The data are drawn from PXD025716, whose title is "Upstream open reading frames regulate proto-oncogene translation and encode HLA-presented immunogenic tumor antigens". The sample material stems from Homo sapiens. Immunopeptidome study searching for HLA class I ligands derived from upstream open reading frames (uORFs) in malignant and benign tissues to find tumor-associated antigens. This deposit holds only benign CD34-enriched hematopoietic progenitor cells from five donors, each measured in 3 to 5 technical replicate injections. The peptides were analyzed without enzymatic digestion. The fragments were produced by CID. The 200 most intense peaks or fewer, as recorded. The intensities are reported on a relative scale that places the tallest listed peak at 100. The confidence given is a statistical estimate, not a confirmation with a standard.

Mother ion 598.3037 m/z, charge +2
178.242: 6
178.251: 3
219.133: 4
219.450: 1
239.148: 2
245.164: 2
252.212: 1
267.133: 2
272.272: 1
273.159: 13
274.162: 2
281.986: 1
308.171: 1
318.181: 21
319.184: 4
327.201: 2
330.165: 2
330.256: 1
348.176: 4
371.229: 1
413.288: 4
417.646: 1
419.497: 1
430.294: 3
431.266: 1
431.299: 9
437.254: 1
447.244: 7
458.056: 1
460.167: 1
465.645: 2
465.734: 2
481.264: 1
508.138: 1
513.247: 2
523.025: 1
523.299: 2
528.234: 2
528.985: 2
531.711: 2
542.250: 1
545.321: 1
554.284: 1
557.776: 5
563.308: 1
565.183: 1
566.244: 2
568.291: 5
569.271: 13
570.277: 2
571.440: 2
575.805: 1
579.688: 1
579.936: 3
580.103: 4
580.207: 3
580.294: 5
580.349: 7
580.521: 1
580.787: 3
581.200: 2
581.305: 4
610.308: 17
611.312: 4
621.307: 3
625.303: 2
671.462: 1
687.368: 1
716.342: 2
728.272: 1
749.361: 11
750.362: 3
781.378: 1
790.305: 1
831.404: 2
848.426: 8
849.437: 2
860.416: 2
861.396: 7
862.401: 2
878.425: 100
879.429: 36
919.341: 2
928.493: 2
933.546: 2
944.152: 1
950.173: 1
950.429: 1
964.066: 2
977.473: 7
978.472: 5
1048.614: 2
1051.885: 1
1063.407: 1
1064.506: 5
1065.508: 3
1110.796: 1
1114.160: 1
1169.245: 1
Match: GLFPGNYVESI, 0.99
Formula: C56H82N12O17
Intensity explained: 63%
Bonds covered: 7 of 10
Measured neutral mass: 1194.593 Da
Ions assigned: 878.425: y8 | 879.429: y8 13C | 318.181: b3 | 610.308: y5 | 569.271: b6-NH3 | 749.361: b7 | 848.426: b8 | 447.244: y4 | 977.473: b9 | 861.396: y8-NH3 | 978.472: b9 13C | 568.291: b6-H2O | 1064.506: b10 | 611.312: y5 13C | 219.133: y2 | 348.176: y3 | 319.184: b3 13C | 1065.508: b10 13C | 750.362: b7 13C | 570.277: b6-NH3 13C | 831.404: b8-NH3 | 860.416: y8-H2O | 862.401: y8-NH3 13C | 330.165: y3-H2O | 849.437: b8 13C | 781.378: y7